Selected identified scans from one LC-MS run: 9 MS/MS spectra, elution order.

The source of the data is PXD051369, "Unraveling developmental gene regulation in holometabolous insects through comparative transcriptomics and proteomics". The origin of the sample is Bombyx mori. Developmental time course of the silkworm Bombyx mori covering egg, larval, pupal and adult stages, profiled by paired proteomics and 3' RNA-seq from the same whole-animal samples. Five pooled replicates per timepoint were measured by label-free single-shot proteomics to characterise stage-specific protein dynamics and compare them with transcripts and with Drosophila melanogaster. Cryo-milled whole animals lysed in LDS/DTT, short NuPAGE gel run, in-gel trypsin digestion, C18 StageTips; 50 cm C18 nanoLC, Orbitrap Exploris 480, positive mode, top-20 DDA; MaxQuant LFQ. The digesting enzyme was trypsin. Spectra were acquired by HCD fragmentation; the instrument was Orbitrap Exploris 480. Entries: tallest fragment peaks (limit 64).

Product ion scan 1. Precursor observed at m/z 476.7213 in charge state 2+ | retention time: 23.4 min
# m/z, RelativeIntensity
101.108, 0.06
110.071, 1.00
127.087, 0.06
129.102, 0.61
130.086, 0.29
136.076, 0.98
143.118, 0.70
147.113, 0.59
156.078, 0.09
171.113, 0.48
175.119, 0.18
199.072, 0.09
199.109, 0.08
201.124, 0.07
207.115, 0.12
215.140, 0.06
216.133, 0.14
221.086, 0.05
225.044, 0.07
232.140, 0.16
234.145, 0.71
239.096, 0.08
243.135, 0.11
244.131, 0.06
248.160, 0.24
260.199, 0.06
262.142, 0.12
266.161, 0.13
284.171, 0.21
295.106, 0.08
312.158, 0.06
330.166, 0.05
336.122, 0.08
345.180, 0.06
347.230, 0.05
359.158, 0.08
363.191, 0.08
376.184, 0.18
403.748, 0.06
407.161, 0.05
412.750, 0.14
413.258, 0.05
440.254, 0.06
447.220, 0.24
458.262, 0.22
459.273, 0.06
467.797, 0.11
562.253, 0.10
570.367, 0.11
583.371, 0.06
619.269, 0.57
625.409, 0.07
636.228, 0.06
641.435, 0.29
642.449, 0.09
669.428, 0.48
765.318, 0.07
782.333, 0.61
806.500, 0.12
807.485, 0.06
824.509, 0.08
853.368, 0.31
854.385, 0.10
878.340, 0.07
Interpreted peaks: 136.08: Imm-Y; 143.12: a2; 782.33: y7; 129.10: y1-H2O; 147.11: y1; 619.27: y6; 171.11: b2; 853.37: y8; 130.09: y1-NH3; 447.22: y4; 376.18: y3; 262.14: y2; 562.25: y5; 359.16: y3-NH3; 336.12: YGD internal; 101.11: Imm-K; 244.13: y2-H2O
What it could be:
- VAYGDANDK [99%]
Monoisotopic mass: 951.4298 Da

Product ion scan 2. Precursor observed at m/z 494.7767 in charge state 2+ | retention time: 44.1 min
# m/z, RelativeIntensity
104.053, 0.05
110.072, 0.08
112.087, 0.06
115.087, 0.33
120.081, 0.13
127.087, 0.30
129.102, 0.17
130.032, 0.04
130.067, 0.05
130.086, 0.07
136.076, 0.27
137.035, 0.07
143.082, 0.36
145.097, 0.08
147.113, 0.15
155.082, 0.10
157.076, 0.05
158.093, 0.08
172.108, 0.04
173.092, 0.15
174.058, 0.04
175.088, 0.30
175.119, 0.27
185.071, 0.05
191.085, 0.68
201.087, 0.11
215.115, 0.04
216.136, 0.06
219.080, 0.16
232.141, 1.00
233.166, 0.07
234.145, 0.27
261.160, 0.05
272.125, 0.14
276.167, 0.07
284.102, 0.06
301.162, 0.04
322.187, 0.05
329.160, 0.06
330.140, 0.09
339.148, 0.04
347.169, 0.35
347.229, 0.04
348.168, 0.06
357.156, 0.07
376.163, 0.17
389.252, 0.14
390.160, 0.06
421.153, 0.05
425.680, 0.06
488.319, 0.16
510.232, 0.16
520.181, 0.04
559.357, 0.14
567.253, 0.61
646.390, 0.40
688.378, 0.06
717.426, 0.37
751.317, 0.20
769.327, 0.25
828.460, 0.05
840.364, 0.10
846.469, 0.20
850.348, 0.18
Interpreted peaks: 646.39: y6; 717.43: y7; 143.08: b2; 115.09: a2; 175.12: y1; 846.47: y8; 488.32: y4; 272.13: b3; 559.36: y5; 389.25: y3; 158.09: y1-NH3; 276.17: y2; 112.09: Imm-R-NH3; 828.46: y8-H2O
What it could be:
- AAEASAVLTR [99%]
Monoisotopic mass: 987.5349 Da

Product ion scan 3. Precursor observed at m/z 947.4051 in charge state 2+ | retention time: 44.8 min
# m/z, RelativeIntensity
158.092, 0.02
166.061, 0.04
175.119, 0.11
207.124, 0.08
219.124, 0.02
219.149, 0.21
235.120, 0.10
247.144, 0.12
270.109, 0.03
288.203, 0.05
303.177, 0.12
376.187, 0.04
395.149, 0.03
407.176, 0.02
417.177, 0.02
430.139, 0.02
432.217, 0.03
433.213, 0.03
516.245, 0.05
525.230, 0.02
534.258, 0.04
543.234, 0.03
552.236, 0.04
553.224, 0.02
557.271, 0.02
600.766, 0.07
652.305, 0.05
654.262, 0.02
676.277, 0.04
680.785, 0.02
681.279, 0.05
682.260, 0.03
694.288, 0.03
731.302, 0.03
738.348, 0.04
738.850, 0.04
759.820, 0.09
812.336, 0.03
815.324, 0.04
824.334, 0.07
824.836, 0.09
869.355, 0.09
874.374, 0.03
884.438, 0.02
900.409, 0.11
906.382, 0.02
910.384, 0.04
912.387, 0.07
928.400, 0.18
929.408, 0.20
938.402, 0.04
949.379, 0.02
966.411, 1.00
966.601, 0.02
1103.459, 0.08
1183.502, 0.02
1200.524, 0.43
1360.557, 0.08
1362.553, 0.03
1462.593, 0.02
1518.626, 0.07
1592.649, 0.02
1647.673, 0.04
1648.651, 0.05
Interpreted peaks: 966.41: y9; 1200.52: y11; 219.15: a2; 929.41: b8 M+1; 928.40: b8; 247.14: b2; 303.18: y3; 175.12: y1; 900.41: a8; 235.12: PH internal; 759.82: y14++; 824.84: b15++; 869.36: y8; 1360.56: y12; 1103.46: y10; 207.12: PH-CO internal; 824.33: y15++; 1518.63: y14; 600.77: y11++; 1648.65: b15; 652.31: y6; 516.25: b5-H2O; 1647.67: y15; 676.28: b6-H2O; 938.40: precursor-H2O++; 815.32: y15-H2O++; 534.26: b5; 376.19: b3; 910.38: b8-H2O; 552.24: y10++; 395.15: C[Carbamidomethyl]PH internal; 432.22: y4; 731.30: y13++; 812.34: y7; 433.21: b4; 694.29: b6; 543.23: y10-H2O++; 1183.50: y11-NH3; 680.79: y12++; 949.38: y9-NH3; 158.09: y1-NH3; 1462.59: b13
What it could be:
- FVEGTC[Carbamidomethyl]PHPGC[Carbamidomethyl]GYEGAR [99%]
Monoisotopic mass: 1892.7934 Da

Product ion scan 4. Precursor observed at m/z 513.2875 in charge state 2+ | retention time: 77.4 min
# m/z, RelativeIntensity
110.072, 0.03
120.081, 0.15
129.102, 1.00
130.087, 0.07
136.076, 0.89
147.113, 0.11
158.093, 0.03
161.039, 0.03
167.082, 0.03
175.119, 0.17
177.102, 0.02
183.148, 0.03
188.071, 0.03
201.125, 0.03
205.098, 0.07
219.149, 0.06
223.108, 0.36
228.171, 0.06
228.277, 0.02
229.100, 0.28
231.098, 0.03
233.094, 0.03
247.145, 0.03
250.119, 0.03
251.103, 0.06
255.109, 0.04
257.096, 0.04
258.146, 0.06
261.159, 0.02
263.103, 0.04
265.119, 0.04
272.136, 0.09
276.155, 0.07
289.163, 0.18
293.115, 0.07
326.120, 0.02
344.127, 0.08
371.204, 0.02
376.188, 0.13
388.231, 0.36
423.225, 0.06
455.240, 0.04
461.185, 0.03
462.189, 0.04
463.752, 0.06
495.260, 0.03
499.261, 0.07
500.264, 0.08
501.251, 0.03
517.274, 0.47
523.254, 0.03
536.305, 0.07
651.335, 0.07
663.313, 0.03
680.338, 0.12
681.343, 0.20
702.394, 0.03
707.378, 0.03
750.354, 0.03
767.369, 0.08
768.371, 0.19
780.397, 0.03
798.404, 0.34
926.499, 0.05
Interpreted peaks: 129.10: y1-H2O; 798.40: y6; 120.08: Imm-F; 147.11: y1; 536.31: y4; 130.09: y1-NH3; 651.34: y5; 276.16: y2; 423.23: y3; 258.15: y2-H2O; 463.75: y7++; 228.17: b2; 926.50: y7; 455.24: y7-NH3++; 780.40: y6-H2O
What it could be:
- VKFDLFEK [99%]
Monoisotopic mass: 1024.5593 Da

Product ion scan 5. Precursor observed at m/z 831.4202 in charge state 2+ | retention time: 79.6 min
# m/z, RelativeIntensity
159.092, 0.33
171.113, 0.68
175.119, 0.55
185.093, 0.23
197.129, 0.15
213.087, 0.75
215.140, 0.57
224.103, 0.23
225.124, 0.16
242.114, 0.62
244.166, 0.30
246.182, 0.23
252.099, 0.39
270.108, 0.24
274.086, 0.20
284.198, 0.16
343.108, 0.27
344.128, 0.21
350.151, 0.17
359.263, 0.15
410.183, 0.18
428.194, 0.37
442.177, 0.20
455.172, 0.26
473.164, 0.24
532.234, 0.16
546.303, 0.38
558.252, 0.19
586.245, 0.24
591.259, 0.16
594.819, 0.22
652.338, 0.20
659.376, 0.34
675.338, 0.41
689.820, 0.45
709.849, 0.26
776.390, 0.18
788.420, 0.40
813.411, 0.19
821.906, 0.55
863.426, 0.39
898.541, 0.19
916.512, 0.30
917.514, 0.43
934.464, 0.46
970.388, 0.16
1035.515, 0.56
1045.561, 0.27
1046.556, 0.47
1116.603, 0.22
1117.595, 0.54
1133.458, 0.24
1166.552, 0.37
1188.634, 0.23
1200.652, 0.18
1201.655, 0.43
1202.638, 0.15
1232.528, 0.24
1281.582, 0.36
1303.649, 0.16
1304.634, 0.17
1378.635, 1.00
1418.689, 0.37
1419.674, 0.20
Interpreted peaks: 1378.64: y12; 171.11: b2; 1035.52: y9; 934.46: y8; 689.82: y12++; 863.43: y7; 546.30: y4; 1166.55: y10; 1281.58: y11; 246.18: y2; 344.13: PDM internal; 776.39: y6; 284.20: b3
What it could be:
- GILPDMTASTEHYVK [90%]
Monoisotopic mass: 1660.8131 Da; Protein: NEDD8-activating enzyme E1 regulatory subunit (101736100, A0A8R2ANG8)

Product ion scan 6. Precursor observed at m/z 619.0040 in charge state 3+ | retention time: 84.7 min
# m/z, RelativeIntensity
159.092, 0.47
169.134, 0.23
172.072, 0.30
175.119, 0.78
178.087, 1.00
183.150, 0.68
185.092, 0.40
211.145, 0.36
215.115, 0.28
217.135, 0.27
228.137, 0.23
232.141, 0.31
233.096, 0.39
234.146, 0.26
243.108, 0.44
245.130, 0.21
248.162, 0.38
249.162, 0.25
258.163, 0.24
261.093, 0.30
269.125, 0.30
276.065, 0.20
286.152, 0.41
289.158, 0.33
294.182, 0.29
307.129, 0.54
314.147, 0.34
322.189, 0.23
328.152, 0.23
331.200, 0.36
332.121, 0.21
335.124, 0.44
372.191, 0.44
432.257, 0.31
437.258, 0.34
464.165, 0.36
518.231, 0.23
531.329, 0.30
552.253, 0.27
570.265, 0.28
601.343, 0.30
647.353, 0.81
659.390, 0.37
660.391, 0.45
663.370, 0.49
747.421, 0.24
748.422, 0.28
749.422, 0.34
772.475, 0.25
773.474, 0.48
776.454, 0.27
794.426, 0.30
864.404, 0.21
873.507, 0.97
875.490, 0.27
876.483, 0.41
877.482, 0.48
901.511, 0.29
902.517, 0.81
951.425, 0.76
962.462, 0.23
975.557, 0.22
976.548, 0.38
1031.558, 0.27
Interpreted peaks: 873.51: y9; 663.37: y7; 243.11: b4; 286.15: a5; 437.26: y9++; 314.15: b5; 172.07: b3; 215.12: a4; 570.27: b9; 552.25: b9-H2O; 776.45: y8; 234.15: y2
What it could be:
- GGGAAAGGAPLTTPLSSAALSK [90%]
Monoisotopic mass: 1853.9847 Da; Protein: RRM domain-containing protein (100127018, A0A8R2HPR6)

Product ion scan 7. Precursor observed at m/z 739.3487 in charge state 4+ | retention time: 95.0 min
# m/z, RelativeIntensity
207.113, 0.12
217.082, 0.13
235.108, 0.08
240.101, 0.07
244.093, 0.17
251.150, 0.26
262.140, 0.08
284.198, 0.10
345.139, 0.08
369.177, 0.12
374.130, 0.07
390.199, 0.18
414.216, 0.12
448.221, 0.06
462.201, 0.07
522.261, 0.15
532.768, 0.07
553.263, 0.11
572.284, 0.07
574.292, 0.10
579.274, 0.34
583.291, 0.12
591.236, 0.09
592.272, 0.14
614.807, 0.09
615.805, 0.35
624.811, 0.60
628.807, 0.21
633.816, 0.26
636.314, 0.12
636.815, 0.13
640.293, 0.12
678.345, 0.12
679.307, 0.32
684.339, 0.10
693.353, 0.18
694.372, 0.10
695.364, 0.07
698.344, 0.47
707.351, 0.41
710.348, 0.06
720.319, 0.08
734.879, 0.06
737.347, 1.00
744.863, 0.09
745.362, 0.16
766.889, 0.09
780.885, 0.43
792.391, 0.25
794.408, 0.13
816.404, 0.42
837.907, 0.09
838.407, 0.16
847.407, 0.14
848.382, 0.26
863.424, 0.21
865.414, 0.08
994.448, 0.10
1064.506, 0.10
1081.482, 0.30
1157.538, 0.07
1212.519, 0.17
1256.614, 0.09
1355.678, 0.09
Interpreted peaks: 579.27: b10++; 679.31: y6; 792.39: y7; 628.81: b11++; 863.42: y8; 592.27: y5; 678.35: b12++; 1256.61: b11; 1355.68: b12; 262.14: y2; 1157.54: b10; 448.22: y3; 734.88: b13++
What it could be:
- LYGHSHFISDVVLSSDGNYALSGSWDK [90%]
Monoisotopic mass: 2953.3883 Da
Probably mixed in: LHYIGHSQGATTFFALMSEQPSYNEK, 4+, precursor 739.85. Ions: 251.15: b2; 390.20: y3; 414.22: b3; 553.26: y4; 640.29: y5; 737.35: y6; 994.45: y8; 1081.48: y9; 1212.52: y10

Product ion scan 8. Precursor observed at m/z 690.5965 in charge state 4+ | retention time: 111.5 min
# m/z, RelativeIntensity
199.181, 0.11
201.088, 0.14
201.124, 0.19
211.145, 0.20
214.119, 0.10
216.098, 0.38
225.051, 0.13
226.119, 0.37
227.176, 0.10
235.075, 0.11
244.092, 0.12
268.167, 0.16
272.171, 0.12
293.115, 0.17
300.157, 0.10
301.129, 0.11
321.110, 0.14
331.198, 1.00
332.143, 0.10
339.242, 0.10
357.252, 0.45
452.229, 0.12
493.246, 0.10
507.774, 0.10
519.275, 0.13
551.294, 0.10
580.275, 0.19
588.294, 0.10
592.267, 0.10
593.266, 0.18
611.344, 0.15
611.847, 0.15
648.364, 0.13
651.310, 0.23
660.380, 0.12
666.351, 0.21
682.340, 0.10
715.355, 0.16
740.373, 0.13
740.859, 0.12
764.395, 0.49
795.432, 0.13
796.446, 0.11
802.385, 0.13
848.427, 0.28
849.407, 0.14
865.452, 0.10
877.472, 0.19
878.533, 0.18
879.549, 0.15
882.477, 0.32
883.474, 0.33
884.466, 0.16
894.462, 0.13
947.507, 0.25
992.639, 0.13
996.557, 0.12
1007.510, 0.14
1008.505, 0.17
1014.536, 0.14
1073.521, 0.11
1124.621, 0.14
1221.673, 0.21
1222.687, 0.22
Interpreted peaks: 764.40: y7; 651.31: y6; 877.47: y8; 580.28: y5; 268.17: b3-H2O; 1007.51: y17++; 1014.54: y9; 493.25: y4; 507.77: y9++
What it could be:
- VSVNTNMTDLHEYLQHLLASTNMK [90%]
Monoisotopic mass: 2758.3418 Da

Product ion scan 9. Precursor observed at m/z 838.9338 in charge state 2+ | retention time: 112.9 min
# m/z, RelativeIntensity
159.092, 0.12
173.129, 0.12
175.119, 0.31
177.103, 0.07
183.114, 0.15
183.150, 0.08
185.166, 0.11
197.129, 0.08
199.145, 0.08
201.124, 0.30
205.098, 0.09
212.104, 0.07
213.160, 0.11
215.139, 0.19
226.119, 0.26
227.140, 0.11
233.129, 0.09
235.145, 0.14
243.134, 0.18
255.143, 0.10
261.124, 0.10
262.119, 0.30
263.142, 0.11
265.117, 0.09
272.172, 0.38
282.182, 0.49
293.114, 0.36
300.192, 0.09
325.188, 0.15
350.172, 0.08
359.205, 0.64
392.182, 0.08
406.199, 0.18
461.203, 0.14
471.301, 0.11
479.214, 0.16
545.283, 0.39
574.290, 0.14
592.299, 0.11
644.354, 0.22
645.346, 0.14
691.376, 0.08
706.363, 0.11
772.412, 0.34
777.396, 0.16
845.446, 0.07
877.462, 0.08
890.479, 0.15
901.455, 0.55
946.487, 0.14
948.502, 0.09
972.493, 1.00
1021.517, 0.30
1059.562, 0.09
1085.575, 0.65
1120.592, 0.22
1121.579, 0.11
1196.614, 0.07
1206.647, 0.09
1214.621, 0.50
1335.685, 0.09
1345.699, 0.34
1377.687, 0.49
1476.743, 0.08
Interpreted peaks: 972.49: y8; 1085.58: y9; 359.21: y3; 901.46: y7; 1214.62: y10; 1377.69: y11; 282.18: b3-H2O; 545.28: y4; 272.17: y2; 293.11: YE internal; 772.41: y6; 175.12: y1; 201.12: b2; 644.35: y5; 215.14: EL-CO internal; 243.13: EL internal; 406.20: YEL internal; 479.21: SVYE internal; 183.11: b2-H2O; 235.15: VY-CO internal; 574.29: b5-H2O; 159.09: Imm-W; 173.13: a2; 263.14: VY internal; 592.30: b5; 255.14: y2-NH3; 265.12: YE-CO internal; 300.19: b3; 1476.74: y12; 350.17: SVY internal; 392.18: VYE internal; 1196.61: y10-H2O
What it could be:
- ISVYELAEQVWSPR [99%]
Monoisotopic mass: 1675.8570 Da; Protein: Cytoplasmic dynein 1 intermediate chain (101741734, A0A8R2LX95)